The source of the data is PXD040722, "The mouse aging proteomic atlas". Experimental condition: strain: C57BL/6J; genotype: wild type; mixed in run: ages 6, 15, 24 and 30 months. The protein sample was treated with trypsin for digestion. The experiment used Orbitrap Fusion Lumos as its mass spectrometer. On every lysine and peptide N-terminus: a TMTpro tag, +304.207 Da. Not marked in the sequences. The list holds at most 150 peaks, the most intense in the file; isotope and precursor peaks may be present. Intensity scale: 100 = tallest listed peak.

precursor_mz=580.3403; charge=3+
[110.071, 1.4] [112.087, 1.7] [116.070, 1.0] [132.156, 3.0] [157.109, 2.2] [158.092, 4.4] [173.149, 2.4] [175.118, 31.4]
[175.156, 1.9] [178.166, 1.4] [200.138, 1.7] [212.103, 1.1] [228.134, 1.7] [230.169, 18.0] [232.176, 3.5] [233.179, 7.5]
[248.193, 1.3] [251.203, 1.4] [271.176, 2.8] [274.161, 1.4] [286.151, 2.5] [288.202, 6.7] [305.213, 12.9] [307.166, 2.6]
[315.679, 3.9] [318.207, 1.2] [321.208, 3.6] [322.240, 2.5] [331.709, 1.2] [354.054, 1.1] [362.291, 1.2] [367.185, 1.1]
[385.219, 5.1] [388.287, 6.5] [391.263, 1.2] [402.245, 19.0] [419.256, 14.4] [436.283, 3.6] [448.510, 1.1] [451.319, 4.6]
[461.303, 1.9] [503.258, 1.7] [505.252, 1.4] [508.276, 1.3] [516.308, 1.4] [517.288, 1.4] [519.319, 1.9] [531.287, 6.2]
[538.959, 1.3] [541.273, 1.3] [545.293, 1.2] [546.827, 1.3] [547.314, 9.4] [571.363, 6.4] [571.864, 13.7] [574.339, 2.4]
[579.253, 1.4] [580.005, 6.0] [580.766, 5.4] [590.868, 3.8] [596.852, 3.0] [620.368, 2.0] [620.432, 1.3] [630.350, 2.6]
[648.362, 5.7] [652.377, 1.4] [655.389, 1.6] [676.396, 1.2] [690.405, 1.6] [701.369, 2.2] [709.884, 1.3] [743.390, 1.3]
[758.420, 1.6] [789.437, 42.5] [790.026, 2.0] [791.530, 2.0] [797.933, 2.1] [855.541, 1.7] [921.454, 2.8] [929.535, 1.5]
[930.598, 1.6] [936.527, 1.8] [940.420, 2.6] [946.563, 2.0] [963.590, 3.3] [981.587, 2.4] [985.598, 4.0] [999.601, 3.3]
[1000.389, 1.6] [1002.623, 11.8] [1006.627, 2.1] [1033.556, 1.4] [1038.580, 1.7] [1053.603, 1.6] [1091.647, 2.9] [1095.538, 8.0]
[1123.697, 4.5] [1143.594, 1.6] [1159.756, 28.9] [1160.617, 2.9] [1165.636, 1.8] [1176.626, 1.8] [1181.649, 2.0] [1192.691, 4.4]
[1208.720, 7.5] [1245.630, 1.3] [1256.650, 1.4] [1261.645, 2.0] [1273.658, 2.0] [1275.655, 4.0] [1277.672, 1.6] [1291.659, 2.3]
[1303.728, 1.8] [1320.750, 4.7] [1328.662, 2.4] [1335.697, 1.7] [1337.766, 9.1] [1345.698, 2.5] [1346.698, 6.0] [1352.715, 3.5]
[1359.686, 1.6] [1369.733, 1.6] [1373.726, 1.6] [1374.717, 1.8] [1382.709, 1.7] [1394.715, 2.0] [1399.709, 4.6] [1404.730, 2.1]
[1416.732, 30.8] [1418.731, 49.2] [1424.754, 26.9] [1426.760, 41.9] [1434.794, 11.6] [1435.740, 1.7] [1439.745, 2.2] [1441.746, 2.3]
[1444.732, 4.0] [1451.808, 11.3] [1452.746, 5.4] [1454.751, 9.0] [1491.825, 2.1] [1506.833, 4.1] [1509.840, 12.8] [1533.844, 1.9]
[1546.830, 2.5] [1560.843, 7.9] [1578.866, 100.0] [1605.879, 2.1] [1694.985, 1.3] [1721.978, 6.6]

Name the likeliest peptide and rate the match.
NQTQKENLR (prob. 99%)

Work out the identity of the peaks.
175.12 y1
402.25 y3
419.26 b1
305.21 tag ion
1451.81 b7
547.31 b2
1337.77 b6
1208.72 b5
288.20 y2
531.29 y4
648.36 b3
385.22 y3-NH3
1320.75 y8
158.09 y1-NH3
1192.69 y7
963.59 y5
596.85 y7++
1091.65 y6
271.18 y2-NH3
630.35 b3-H2O
574.34 precursor-H2O+++
157.11 y1-H2O
946.56 y5-NH3
620.37 a3
519.32 a2
1303.73 y8-NH3
112.09 imm. R-NH3
690.41 int QKE
676.40 int KEN
391.26 a1

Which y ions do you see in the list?
y1, y2, y3, y4, y5, y6, y7 and y8.